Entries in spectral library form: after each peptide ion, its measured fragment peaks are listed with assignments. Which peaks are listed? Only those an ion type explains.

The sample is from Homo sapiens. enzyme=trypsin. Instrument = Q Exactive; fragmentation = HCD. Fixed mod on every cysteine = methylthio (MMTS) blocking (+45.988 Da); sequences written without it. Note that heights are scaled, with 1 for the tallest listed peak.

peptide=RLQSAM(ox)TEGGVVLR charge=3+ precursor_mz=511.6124
175.119(0.28) "y1" / 352.181(0.09) "b6²⁺" / 387.272(0.22) "y3" /
398.251(0.14) "b3" / 458.222(0.08) "b8-H2O²⁺" / 485.284(0.15) "b4" /
528.324(0.09) "a5" / 543.364(0.16) "y5" / 556.321(0.50) "b5" /
600.383(1.00) "y6" / 703.357(0.22) "b6" / 729.426(0.19) "y7" /
804.400(0.10) "b7" / 830.473(0.19) "y8"
How sure: 99%

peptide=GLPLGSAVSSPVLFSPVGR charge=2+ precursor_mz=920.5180
175.119(0.08) "y1" / 183.149(0.33) "int(LP-CO)" / 211.144(0.23) "int(LP)" /
268.166(0.49) "b3" / 355.197(0.16) "int(PLGS)" / 426.234(0.21) "int(PLGSA)" /
428.261(0.25) "y4" / 497.310(0.14) "a6" / 515.294(0.33) "y5" /
525.303(0.31) "b6" / 568.345(0.08) "a7" / 578.328(0.10) "b7-H2O" /
596.341(0.10) "b7" / 662.365(0.15) "y6" / 695.409(0.08) "b8" /
775.448(0.09) "y7" / 826.463(0.13) "y17-H2O²⁺" / 835.468(0.43) "y17²⁺" /
971.568(0.70) "y9" / 1058.601(0.42) "y10" / 1145.633(1.00) "y11" /
1244.699(0.47) "y12" / 1315.743(0.26) "y13" / 1402.769(0.21) "y14" /
1459.794(0.46) "y15" / 1572.868(0.08) "y16"
How sure: 99%